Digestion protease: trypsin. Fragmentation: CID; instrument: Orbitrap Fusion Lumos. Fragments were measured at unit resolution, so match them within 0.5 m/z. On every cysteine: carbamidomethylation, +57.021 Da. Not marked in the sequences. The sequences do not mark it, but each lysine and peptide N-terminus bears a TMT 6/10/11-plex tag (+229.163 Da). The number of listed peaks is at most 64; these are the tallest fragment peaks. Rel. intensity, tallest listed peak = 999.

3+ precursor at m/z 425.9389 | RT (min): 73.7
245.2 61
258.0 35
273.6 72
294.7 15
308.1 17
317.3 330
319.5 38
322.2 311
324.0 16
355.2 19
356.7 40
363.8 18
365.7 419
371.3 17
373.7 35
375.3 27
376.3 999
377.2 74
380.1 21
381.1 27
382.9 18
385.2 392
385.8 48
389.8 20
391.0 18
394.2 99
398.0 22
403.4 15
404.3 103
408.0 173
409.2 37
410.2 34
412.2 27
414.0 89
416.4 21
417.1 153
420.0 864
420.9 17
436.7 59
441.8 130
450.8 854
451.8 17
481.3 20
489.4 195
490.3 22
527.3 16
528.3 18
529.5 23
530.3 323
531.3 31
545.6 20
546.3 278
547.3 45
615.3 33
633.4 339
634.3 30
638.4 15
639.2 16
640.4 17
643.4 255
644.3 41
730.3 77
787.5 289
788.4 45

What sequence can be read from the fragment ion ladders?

The precursor's neutral mass is 1274.795 Da, given m/z 425.9389 and charge 3+.

y ladder, starting at 19.018 for water plus a proton, read from the C-terminus:
y1 376.3: +357.3 = K(+229.16)
y2 489.4: +113.1 = L/I
y3 546.3: +56.9 = G
y4 633.4: +87.1 = S
End of the y ladder to MH+: 642.4 = a gap, not read here

b series (read from the N-terminus; start 1.007, a proton):
b ion 530.3: +529.3 = perhaps H + Y, or N + W, after taking off the terminal +229.16 (order unknown)
b ion 643.4: +113.1 = L/I
b ion 730.3: +86.9 = S
b ion 787.5: +57.2 = G
Difference between MH+ less water and the last b ion: 470.3 = perhaps K(+229.16) + L/I (order unknown)

Reading, N- to C-terminus: (529.3 Da)LSGLK (unresolved stretches are given as masses). Any L could be I.

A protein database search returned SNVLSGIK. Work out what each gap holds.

529.3 Da is (tmt)-SNV, whose residues add up to 529.306.
Whole peptide: calculated 1274.796 Da, measured 1274.795.

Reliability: firm, 98%
Fragment ions: [(376.3, "y1 +K"), (489.4, "y2 +I"), (245.2, "y2^2"), (546.3, "y3 +G"), (273.6, "y3^2"), (633.4, "y4 +S"), (373.7, "y5^2 +L"), (530.3, "b3 +SNV"), (643.4, "b4 +L"), (322.2, "b4^2"), (730.3, "b5 +S"), (365.7, "b5^2"), (787.5, "b6 +G"), (394.2, "b6^2"), (450.8, "b7^2 +I"), (385.2, "b6-H2O^2"), (441.8, "b7-H2O^2"), (317.3, "y4^2 or b1"), (420.0, "precursor-H2O^3"), (377.2, "y1 13C"), (490.3, "y2 13C"), (531.3, "b3 13C"), (547.3, "y3 13C"), (634.3, "y4 13C"), (644.3, "b4 13C"), (788.4, "b6 13C")]